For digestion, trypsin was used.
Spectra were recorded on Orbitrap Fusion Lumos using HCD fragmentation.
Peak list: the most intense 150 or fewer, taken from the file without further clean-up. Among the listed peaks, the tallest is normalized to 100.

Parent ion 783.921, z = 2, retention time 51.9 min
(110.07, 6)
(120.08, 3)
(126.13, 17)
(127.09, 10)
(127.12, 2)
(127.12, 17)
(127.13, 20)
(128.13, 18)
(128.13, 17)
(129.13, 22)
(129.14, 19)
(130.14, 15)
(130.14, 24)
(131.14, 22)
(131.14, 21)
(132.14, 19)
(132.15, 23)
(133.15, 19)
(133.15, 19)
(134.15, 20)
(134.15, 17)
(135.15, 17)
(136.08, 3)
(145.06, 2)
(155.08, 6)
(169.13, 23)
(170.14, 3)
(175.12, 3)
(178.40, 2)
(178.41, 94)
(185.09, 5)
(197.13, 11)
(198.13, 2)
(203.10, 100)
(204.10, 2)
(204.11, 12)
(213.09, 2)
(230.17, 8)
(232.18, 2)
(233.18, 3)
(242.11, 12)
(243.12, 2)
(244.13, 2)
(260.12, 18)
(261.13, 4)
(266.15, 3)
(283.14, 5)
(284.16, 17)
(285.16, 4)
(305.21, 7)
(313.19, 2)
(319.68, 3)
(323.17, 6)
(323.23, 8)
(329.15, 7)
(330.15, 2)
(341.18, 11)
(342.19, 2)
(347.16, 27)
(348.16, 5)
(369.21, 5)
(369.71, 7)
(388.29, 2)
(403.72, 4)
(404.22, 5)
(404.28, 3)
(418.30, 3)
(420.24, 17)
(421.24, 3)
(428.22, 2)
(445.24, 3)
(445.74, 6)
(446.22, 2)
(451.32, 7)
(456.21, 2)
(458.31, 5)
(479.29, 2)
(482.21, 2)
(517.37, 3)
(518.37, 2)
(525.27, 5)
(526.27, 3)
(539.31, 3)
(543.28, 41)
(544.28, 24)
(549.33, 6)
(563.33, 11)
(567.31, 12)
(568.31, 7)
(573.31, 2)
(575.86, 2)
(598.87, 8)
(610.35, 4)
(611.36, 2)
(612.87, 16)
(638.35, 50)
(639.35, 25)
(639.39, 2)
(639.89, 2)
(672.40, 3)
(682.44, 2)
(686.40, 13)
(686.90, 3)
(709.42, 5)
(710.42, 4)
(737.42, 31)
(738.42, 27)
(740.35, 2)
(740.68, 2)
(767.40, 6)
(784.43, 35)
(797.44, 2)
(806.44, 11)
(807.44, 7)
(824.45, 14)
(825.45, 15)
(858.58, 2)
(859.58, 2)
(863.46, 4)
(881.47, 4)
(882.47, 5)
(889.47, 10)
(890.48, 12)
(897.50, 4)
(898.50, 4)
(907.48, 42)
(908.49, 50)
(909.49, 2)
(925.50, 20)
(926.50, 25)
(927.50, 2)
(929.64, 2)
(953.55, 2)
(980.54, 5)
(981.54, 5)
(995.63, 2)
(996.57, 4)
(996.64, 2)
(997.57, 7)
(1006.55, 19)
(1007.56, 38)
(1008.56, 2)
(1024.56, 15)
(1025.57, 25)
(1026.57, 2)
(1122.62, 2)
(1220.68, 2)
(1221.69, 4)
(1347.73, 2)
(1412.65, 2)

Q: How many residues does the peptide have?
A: Length: 13 residues.

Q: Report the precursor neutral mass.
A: 1565.827 Da, from (m/z − 1.00728) × 2.

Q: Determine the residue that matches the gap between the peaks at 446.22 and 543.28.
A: The match is proline (P): gap 97.06, residue mass 97.05.

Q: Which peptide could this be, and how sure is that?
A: (+304.21)-DFAVSTVPVSGPS
ID confidence: very high, 99%

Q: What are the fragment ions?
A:
120.08,Imm-F
126.13,reporter
127.09,int(GP-CO)
127.12,reporter
127.12,reporter
127.13,reporter
128.13,reporter
128.13,reporter
129.13,reporter
129.14,reporter
130.14,reporter
130.14,reporter
131.14,reporter
131.14,reporter
132.14,reporter
132.15,reporter
133.15,reporter
133.15,reporter
134.15,reporter
134.15,reporter
135.15,reporter
145.06,int(SG)
155.08,int(GP)
169.13,int(VP-CO)
170.14,int(VP-CO) isotope
185.09,y2-H2O
197.13,int(VP)
198.13,int(VP) isotope
203.10,y2
204.11,y2 isotope
242.11,y3-H2O
243.12,y3-H2O isotope
244.13,int(VSG)
260.12,y3
261.13,y3 isotope
266.15,int(PVS-H2O)
284.16,int(PVS)
285.16,int(PVS) isotope
305.21,tag ion
329.15,y4-H2O
330.15,y4-H2O isotope
341.18,int(PVSG)
342.19,int(PVSG) isotope
347.16,y4
348.16,y4 isotope
420.24,b1
421.24,b1 isotope
428.22,y5-H2O
446.22,y5
525.27,y6-H2O
526.27,y6-H2O isotope
539.31,a2
543.28,y6
544.28,y6 isotope
567.31,b2
568.31,b2 isotope
610.35,a3
611.36,a3 isotope
638.35,b3
639.35,b3 isotope
709.42,a4
710.42,a4 isotope
737.42,b4
738.42,b4 isotope
806.44,b5-H2O
807.44,b5-H2O isotope
824.45,b5
897.50,a6
898.50,a6 isotope
907.48,b6-H2O
925.50,b6
996.57,a7
1006.55,b7-H2O
1024.56,b7
1220.68,b9

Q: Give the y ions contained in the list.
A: y2, y3, y4, y5 and y6.